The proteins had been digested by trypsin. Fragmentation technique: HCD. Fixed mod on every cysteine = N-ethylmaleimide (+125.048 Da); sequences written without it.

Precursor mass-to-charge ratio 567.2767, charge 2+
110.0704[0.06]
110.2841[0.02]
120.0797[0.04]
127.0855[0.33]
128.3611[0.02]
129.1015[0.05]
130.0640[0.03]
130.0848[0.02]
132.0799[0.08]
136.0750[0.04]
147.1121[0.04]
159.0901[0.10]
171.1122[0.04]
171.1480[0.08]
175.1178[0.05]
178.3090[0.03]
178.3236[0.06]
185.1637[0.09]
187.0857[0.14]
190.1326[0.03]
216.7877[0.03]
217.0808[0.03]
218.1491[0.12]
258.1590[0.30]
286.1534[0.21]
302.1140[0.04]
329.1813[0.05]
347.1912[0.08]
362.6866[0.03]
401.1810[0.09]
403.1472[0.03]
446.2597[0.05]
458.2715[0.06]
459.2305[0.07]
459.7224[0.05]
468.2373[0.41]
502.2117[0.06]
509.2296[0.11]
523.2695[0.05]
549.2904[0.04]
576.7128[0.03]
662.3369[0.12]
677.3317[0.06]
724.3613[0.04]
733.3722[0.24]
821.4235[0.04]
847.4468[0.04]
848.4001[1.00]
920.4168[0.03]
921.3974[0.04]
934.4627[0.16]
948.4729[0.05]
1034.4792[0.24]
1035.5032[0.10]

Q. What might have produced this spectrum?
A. VWDASEVEAK - 99%

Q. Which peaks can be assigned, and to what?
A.
129.1015 y1-H2O
130.0848 y1-NH3
147.1121 y1
159.0901 immonium W
217.0808 int(SE)
218.1491 y2
258.1590 a2
286.1534 b2
302.1140 int(WD)
329.1813 y3-H2O
347.1912 y3
401.1810 b3
403.1472 int(DASE)
446.2597 y4
509.2296 y9-NH3++
662.3369 y6
733.3722 y7
848.4001 y8
1034.4792 y9

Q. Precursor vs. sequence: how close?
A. Taking 567.2773 as the calculated m/z, the error equals -1.1 ppm.